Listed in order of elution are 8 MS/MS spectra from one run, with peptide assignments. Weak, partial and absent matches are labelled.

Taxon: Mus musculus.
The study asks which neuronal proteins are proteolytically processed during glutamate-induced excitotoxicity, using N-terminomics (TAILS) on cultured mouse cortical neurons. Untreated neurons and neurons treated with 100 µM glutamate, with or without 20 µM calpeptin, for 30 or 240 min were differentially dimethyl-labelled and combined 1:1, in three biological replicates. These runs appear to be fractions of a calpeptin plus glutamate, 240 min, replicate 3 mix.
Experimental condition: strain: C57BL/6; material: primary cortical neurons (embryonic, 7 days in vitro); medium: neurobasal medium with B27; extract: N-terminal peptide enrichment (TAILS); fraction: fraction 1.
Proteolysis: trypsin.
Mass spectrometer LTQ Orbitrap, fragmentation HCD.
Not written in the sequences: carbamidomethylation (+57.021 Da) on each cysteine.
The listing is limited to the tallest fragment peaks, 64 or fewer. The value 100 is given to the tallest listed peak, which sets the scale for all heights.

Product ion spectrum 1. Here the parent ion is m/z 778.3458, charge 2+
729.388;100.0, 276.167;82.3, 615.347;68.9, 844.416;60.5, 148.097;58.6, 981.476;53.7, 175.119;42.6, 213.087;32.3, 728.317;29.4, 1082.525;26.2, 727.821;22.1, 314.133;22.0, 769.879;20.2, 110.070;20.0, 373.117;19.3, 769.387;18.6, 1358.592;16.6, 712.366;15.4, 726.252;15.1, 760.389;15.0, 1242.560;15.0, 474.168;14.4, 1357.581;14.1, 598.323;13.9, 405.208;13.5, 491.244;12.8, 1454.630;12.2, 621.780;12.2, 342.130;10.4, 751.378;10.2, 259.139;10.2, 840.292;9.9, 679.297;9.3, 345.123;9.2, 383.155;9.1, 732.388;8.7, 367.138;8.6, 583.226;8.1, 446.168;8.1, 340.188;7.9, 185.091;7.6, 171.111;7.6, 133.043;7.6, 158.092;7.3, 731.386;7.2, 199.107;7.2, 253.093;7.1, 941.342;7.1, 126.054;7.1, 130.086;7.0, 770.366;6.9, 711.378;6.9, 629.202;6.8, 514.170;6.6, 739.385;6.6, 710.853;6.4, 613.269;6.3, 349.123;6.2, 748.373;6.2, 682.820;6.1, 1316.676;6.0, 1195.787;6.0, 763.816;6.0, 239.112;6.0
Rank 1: not identified

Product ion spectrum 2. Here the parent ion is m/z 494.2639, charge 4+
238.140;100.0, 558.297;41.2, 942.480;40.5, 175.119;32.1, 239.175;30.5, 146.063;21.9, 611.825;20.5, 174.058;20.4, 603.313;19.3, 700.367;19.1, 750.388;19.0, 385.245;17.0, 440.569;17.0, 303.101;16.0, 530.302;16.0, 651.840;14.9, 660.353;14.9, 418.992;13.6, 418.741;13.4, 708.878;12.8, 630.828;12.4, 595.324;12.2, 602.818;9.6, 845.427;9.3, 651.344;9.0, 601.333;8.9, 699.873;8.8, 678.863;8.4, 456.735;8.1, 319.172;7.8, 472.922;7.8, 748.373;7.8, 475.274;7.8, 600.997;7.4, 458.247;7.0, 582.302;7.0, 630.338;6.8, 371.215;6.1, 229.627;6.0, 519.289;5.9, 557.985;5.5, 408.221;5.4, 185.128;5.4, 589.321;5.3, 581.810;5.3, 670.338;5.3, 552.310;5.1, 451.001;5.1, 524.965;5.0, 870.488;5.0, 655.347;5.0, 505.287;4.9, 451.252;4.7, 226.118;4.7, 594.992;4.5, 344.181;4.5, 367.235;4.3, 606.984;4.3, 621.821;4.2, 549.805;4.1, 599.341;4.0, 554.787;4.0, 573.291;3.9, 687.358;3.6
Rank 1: MEVK[Butyryl]PPPGRPQPDSGRR, 0.35
Peak assignments:
238.140;100.0 y4++, 558.297;41.2 b4+, 942.480;40.5 ?, 175.119;32.1 y1+, 239.175;30.5 ?, 146.063;21.9 ?, 611.825;20.5 y11++, 174.058;20.4 ?, 603.313;19.3 y11-NH3++, 700.367;19.1 y13-NH3++, 750.388;19.0 b13++, 385.245;17.0 ?, 440.569;17.0 y12+++, 303.101;16.0 ?, 530.302;16.0 a4+, 651.840;14.9 y12-NH3++, 660.353;14.9 y12++, 418.992;13.6 ?, 418.741;13.4 ?, 708.878;12.8 y13++, 630.828;12.4 ?, 595.324;12.2 ?, 602.818;9.6 y11-H2O++, 845.427;9.3 ?, 651.344;9.0 y12-H2O++, 601.333;8.9 ?, 699.873;8.8 y13-H2O++, 678.863;8.4 ?, 456.735;8.1 y8++, 319.172;7.8 b5-H2O++, 472.922;7.8 y13+++, 748.373;7.8 ?, 475.274;7.8 y4+, 600.997;7.4 ?, 458.247;7.0 y4-NH3+, 582.302;7.0 ?, 630.338;6.8 ?, 371.215;6.1 y3-NH3+, 229.627;6.0 y4-NH3++, 519.289;5.9 ?, 557.985;5.5 ?, 408.221;5.4 y11+++, 185.128;5.4 ?, 589.321;5.3 ?, 581.810;5.3 ?, 670.338;5.3 ?, 552.310;5.1 ?, 451.001;5.1 ?, 524.965;5.0 ?, 870.488;5.0 ?, 655.347;5.0 b5+, 505.287;4.9 int(PPPGR), 451.252;4.7 ?, 226.118;4.7 int(PQ), 594.992;4.5 ?, 344.181;4.5 y6++, 367.235;4.3 ?, 606.984;4.3 ?, 621.821;4.2 ?, 549.805;4.1 ?, 599.341;4.0 ?, 554.787;4.0 y10-NH3++, 573.291;3.9 ?, 687.358;3.6 y6+

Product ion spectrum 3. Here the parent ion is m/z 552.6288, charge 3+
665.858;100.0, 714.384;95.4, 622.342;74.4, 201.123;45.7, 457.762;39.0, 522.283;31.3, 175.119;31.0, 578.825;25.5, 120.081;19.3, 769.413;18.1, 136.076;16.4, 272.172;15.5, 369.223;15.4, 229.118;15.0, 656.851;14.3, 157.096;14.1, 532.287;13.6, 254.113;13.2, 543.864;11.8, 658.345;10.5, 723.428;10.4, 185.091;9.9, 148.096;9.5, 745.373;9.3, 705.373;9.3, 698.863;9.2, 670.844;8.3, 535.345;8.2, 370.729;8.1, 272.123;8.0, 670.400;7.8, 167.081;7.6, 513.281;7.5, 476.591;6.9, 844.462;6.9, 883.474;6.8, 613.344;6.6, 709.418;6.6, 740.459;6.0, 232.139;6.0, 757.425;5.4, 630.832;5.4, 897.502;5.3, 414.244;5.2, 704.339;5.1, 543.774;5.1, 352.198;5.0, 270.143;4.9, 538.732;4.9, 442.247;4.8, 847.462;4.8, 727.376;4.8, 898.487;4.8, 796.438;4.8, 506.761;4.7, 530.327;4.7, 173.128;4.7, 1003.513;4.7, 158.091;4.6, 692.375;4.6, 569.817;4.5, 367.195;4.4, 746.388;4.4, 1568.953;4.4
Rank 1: VEPSSLESSPGLGR[Dimethyl]GR, 0.80
Peak assignments:
665.858;100.0 y13++, 714.384;95.4 y14++, 622.342;74.4 y12++, 201.123;45.7 a2+, 457.762;39.0 y9++, 522.283;31.3 y10++, 175.119;31.0 y1+, 578.825;25.5 y11++, 120.081;19.3 ?, 769.413;18.1 ?, 136.076;16.4 ?, 272.172;15.5 ?, 369.223;15.4 ?, 229.118;15.0 b2+, 656.851;14.3 y13-H2O++, 157.096;14.1 int(PS-CO), 532.287;13.6 ?, 254.113;13.2 int(PSS-H2O), 543.864;11.8 ?, 658.345;10.5 ?, 723.428;10.4 y7-NH3+, 185.091;9.9 int(PS), 148.096;9.5 ?, 745.373;9.3 ?, 705.373;9.3 y14-H2O++, 698.863;9.2 ?, 670.844;8.3 ?, 535.345;8.2 ?, 370.729;8.1 y7++, 272.123;8.0 int(PSS), 670.400;7.8 ?, 167.081;7.6 int(PS-H2O), 513.281;7.5 y10-H2O++, 476.591;6.9 y14+++, 844.462;6.9 ?, 883.474;6.8 ?, 613.344;6.6 ?, 709.418;6.6 ?, 740.459;6.0 y7+, 232.139;6.0 y2+, 757.425;5.4 ?, 630.832;5.4 ?, 897.502;5.3 ?, 414.244;5.2 y8++, 704.339;5.1 ?, 543.774;5.1 ?, 352.198;5.0 ?, 270.143;4.9 ?, 538.732;4.9 ?, 442.247;4.8 ?, 847.462;4.8 ?, 727.376;4.8 ?, 898.487;4.8 ?, 796.438;4.8 ?, 506.761;4.7 ?, 530.327;4.7 ?, 173.128;4.7 ?, 1003.513;4.7 ?, 158.091;4.6 y1-NH3+, 692.375;4.6 ?, 569.817;4.5 y11-H2O++, 367.195;4.4 ?, 746.388;4.4 ?, 1568.953;4.4 ?

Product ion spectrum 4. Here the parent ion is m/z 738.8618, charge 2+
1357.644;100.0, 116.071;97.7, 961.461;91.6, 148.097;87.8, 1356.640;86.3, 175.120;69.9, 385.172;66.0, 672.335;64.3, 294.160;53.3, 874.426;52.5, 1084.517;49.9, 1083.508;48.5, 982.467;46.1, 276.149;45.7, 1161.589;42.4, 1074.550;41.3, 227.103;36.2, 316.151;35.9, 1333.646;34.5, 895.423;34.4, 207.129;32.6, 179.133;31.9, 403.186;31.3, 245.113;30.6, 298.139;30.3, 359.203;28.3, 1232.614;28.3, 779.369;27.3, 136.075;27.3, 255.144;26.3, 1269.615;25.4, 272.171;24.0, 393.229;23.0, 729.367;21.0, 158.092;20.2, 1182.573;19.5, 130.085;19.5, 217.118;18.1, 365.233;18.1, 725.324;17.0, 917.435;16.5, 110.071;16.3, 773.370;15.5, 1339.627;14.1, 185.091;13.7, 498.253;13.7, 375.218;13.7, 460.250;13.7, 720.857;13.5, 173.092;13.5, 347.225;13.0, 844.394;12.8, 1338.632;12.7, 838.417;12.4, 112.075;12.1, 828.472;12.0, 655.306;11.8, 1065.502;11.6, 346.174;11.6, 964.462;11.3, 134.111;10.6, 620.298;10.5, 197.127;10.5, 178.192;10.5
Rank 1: [Dimethyl]-DTASLSTTPSESPR, 0.90
Peak assignments:
1357.644;100.0 ?, 116.071;97.7 a1+, 961.461;91.6 y9+, 148.097;87.8 ?, 1356.640;86.3 ?, 175.120;69.9 y1+, 385.172;66.0 b4-H2O+, 672.335;64.3 y6+, 294.160;53.3 ?, 874.426;52.5 y8+, 1084.517;49.9 ?, 1083.508;48.5 ?, 982.467;46.1 ?, 276.149;45.7 ?, 1161.589;42.4 y11+, 1074.550;41.3 y10+, 227.103;36.2 b2-H2O+, 316.151;35.9 b3+, 1333.646;34.5 y13+, 895.423;34.4 ?, 207.129;32.6 ?, 179.133;31.9 ?, 403.186;31.3 b4+, 245.113;30.6 b2+, 298.139;30.3 b3-H2O+, 359.203;28.3 y3+, 1232.614;28.3 y12+, 779.369;27.3 ?, 136.075;27.3 ?, 255.144;26.3 y2-NH3+, 1269.615;25.4 ?, 272.171;24.0 y2+, 393.229;23.0 ?, 729.367;21.0 ?, 158.092;20.2 y1-NH3+, 1182.573;19.5 ?, 130.085;19.5 ?, 217.118;18.1 a2+, 365.233;18.1 ?, 725.324;17.0 ?, 917.435;16.5 ?, 110.071;16.3 ?, 773.370;15.5 y7+, 1339.627;14.1 ?, 185.091;13.7 int(PS), 498.253;13.7 b5-H2O+, 375.218;13.7 ?, 460.250;13.7 ?, 720.857;13.5 ?, 173.092;13.5 int(TA), 347.225;13.0 ?, 844.394;12.8 ?, 1338.632;12.7 ?, 838.417;12.4 ?, 112.075;12.1 ?, 828.472;12.0 ?, 655.306;11.8 y6-NH3+, 1065.502;11.6 ?, 346.174;11.6 ?, 964.462;11.3 ?, 134.111;10.6 ?, 620.298;10.5 ?, 197.127;10.5 ?, 178.192;10.5 ?

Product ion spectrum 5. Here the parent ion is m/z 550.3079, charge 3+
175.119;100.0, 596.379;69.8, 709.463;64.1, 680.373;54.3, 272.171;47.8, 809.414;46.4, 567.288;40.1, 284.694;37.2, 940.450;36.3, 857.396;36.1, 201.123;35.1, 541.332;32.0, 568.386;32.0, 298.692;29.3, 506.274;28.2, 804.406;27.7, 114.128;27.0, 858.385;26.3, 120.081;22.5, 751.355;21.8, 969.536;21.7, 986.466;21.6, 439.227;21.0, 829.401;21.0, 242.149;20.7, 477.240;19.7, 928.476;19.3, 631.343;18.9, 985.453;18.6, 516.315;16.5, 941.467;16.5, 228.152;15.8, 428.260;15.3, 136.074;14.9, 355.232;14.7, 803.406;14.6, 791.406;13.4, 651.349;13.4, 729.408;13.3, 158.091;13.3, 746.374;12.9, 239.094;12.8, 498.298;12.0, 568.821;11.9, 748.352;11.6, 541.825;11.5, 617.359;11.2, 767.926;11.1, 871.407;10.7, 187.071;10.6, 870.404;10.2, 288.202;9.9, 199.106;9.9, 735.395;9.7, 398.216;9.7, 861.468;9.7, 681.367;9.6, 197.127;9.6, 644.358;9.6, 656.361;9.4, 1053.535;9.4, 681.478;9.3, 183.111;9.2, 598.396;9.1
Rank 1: [Dimethyl]-SGK[Dimethyl]GPILMELQTYR, 0.90
Peak assignments:
175.119;100.0 y1+, 596.379;69.8 b6+, 709.463;64.1 b7+, 680.373;54.3 y5+, 272.171;47.8 ?, 809.414;46.4 y6+, 567.288;40.1 y4+, 284.694;37.2 ?, 940.450;36.3 y7+, 857.396;36.1 ?, 201.123;35.1 ?, 541.332;32.0 ?, 568.386;32.0 ?, 298.692;29.3 b6++, 506.274;28.2 ?, 804.406;27.7 ?, 114.128;27.0 ?, 858.385;26.3 ?, 120.081;22.5 ?, 751.355;21.8 ?, 969.536;21.7 b9+, 986.466;21.6 ?, 439.227;21.0 y3+, 829.401;21.0 ?, 242.149;20.7 b5++, 477.240;19.7 ?, 928.476;19.3 ?, 631.343;18.9 ?, 985.453;18.6 ?, 516.315;16.5 ?, 941.467;16.5 ?, 228.152;15.8 ?, 428.260;15.3 ?, 136.074;14.9 immonium Y, 355.232;14.7 b7++, 803.406;14.6 ?, 791.406;13.4 y6-H2O+, 651.349;13.4 ?, 729.408;13.3 ?, 158.091;13.3 y1-NH3+, 746.374;12.9 ?, 239.094;12.8 ?, 498.298;12.0 ?, 568.821;11.9 ?, 748.352;11.6 ?, 541.825;11.5 b10++, 617.359;11.2 ?, 767.926;11.1 ?, 871.407;10.7 ?, 187.071;10.6 ?, 870.404;10.2 ?, 288.202;9.9 ?, 199.106;9.9 ?, 735.395;9.7 ?, 398.216;9.7 ?, 861.468;9.7 ?, 681.367;9.6 ?, 197.127;9.6 ?, 644.358;9.6 ?, 656.361;9.4 b12++, 1053.535;9.4 y8+, 681.478;9.3 ?, 183.111;9.2 ?, 598.396;9.1 ?

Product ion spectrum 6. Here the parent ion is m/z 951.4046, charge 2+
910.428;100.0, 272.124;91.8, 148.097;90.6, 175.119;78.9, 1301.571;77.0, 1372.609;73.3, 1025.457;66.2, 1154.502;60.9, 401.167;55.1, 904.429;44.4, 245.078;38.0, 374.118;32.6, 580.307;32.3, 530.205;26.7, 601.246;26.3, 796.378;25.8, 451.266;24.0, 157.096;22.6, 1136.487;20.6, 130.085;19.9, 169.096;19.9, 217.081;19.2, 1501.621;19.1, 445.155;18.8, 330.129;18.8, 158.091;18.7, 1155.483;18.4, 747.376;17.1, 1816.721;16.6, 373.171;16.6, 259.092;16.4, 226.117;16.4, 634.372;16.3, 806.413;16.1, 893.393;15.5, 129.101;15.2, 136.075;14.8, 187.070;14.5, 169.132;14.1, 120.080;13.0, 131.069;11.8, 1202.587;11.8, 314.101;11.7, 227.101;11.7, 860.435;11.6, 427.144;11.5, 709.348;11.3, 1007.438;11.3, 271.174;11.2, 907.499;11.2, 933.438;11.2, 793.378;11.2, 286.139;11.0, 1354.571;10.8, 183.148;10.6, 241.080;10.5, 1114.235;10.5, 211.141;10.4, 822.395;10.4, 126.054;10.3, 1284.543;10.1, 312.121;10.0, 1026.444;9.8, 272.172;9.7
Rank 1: unassigned

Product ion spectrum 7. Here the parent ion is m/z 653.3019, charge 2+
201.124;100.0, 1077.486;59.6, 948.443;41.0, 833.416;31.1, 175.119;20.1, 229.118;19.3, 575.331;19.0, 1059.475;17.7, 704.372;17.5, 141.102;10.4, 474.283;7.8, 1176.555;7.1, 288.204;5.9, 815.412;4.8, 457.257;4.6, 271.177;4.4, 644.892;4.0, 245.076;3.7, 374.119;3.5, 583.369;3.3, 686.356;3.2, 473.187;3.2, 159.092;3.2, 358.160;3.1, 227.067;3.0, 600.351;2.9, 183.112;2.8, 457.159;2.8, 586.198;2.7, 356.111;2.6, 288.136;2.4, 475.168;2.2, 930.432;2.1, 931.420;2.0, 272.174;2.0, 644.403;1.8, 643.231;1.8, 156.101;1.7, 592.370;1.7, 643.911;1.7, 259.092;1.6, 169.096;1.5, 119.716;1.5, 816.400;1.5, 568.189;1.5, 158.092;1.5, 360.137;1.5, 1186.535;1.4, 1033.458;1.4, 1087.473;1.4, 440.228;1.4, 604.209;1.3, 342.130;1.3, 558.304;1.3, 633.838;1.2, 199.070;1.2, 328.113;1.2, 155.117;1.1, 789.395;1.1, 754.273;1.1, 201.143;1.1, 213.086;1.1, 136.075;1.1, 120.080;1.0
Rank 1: no peptide assigned

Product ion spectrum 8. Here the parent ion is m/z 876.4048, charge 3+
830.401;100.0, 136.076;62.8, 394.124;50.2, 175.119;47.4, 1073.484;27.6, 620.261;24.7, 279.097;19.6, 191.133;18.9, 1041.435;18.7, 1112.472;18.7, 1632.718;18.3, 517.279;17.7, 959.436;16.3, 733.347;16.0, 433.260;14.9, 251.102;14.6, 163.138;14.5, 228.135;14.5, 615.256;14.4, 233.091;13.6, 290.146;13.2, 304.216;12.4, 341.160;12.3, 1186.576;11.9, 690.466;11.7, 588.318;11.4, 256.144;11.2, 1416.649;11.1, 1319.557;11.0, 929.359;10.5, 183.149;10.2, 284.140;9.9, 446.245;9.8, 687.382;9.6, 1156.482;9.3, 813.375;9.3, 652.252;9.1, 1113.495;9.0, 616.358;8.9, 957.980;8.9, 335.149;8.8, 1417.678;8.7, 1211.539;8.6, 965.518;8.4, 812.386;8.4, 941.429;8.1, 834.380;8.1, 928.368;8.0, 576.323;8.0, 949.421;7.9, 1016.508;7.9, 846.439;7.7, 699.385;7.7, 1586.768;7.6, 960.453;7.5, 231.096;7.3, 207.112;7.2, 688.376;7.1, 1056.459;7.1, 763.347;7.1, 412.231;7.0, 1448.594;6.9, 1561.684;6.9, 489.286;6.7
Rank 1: YDDMASAMK[Dimethyl]AVTELNEPLSNEDR, 0.85
Peak assignments:
830.401;100.0 y7+, 136.076;62.8 immonium Y, 394.124;50.2 b3+, 175.119;47.4 y1+, 1073.484;27.6 y9+, 620.261;24.7 y5+, 279.097;19.6 b2+, 191.133;18.9 ?, 1041.435;18.7 b9+, 1112.472;18.7 b10+, 1632.718;18.3 ?, 517.279;17.7 ?, 959.436;16.3 y8+, 733.347;16.0 y6+, 433.260;14.9 ?, 251.102;14.6 a2+, 163.138;14.5 ?, 228.135;14.5 int(LN), 615.256;14.4 ?, 233.091;13.6 ?, 290.146;13.2 y2+, 304.216;12.4 ?, 341.160;12.3 ?, 1186.576;11.9 y10+, 690.466;11.7 ?, 588.318;11.4 ?, 256.144;11.2 ?, 1416.649;11.1 y12+, 1319.557;11.0 ?, 929.359;10.5 ?, 183.149;10.2 ?, 284.140;9.9 ?, 446.245;9.8 int(SAMK[Dimethyl]), 687.382;9.6 ?, 1156.482;9.3 ?, 813.375;9.3 y7-NH3+, 652.252;9.1 ?, 1113.495;9.0 ?, 616.358;8.9 ?, 957.980;8.9 ?, 335.149;8.8 ?, 1417.678;8.7 ?, 1211.539;8.6 b11+, 965.518;8.4 ?, 812.386;8.4 y7-H2O+, 941.429;8.1 y8-H2O+, 834.380;8.1 ?, 928.368;8.0 ?, 576.323;8.0 ?, 949.421;7.9 ?, 1016.508;7.9 y18++, 846.439;7.7 ?, 699.385;7.7 ?, 1586.768;7.6 y14+, 960.453;7.5 ?, 231.096;7.3 int(TE), 207.112;7.2 ?, 688.376;7.1 ?, 1056.459;7.1 y9-NH3+, 763.347;7.1 ?, 412.231;7.0 ?, 1448.594;6.9 ?, 1561.684;6.9 ?, 489.286;6.7 ?